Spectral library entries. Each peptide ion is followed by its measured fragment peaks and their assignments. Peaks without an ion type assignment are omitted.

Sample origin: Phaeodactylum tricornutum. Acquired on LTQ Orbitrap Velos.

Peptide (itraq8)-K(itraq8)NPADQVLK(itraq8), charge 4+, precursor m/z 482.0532
- 282.70 (92) "y2(2+)"
- 284.12 (90) "internal PAD"
- 369.26 (178) "b1(2+)"
- 412.18 (71) "internal PADQ"
- 426.28 (999) "b2(2+)"
- 451.32 (718) "y1"
- 510.32 (213) "b4(2+)"
- 564.40 (614) "y2"
- 567.84 (832) "b5(2+)"
- 631.87 (994) "b6(2+)"
- 663.47 (104) "y3"
- 681.40 (131) "b7(2+)"
Posterior probability: 0.99

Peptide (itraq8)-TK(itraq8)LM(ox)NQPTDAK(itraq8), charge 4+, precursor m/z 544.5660
- 418.24 (281) "y5(2+)"
- 419.78 (979) "b2(2+)"
- 451.32 (708) "y1"
- 476.32 (999) "b3(2+)"
- 522.35 (527) "y2"
- 549.84 (874) "b4(2+)"
- 606.86 (657) "b5(2+)"
- 637.38 (516) "y3"
- 670.89 (796) "b6(2+)"
- 738.42 (254) "y4"
- 817.47 (253) "y5-H2O"
- 835.48 (698) "y5"
Posterior probability: 0.99